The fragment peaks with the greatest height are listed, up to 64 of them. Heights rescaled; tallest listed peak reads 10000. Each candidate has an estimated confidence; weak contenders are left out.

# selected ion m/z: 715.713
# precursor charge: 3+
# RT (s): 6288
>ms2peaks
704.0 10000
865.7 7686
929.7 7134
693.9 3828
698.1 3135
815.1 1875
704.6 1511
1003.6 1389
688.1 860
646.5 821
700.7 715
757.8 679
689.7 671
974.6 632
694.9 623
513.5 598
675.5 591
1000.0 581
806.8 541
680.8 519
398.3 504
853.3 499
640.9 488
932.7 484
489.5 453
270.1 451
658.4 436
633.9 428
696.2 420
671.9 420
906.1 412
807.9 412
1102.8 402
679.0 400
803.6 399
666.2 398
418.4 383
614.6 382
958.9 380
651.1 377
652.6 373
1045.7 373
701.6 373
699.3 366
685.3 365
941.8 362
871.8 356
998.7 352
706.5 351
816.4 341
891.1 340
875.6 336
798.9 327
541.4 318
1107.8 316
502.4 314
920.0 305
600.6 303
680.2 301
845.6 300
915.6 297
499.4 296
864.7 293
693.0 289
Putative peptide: (+42.01)-MNKTDLINAVAEQADLTKK, high, 99%
Modified residues: acetylation on the N-terminus; Molecular formula: C91H157N25O32S; Matched intensity: 35%; Cleavages seen: 9 of 18; Species: Staphylococcus aureus; Neutral mass: 2144.117 Da
What each peak is: y16++ (865.7); y17++ (929.7); y15++ (815.1); y9 (1003.6); y6 (675.5); b3-H2O (398.3); y8 (932.7); y4 (489.5); y10 (1102.8); y7 (803.6); y9++ (502.4)

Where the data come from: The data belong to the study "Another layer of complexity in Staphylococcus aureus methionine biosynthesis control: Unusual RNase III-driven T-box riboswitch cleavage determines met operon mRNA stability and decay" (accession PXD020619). Origin (species): Staphylococcus aureus subsp. aureus str. Newman. Digestion protease: trypsin. Fragmentation by CID. MS2 resolution: low (0.5 m/z tolerance).